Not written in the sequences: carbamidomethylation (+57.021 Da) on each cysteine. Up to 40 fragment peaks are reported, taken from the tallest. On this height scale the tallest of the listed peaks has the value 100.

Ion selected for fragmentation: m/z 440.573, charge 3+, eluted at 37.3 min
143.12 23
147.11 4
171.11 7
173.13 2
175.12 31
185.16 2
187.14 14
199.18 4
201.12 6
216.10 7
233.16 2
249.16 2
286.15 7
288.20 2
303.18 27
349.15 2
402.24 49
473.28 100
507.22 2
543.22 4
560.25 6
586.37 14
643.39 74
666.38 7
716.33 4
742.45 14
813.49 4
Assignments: internal AV-CO = 143.12 | internal AV = 171.11 | y1 = 175.12 | internal TN = 216.10 | y2-NH3 = 286.15 | y2 = 303.18 | internal NYA = 349.15 | y3 = 402.24 | y4 = 473.28 | b5 = 507.22 | b6-H2O = 560.25 | y5 = 586.37 | y6 = 643.39 | b8-H2O = 716.33 | y7 = 742.45 | y8 = 813.49
Possible sequences: {"GATNYAVGLAVQR": "99%"}
PTMs: none
Molecular formula: C57H94N18O18
Theoretical neutral mass: 1318.6993 Da
Explained intensity: 88%
Backbone bonds with an ion: 8 of 12
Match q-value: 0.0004
Order not fixed by the main ion series: G1-Y5

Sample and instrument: The sample: organism: Homo sapiens; material: dental calculus (ancient). The digest was prepared with trypsin. Mass spectrometer: Q Exactive HF.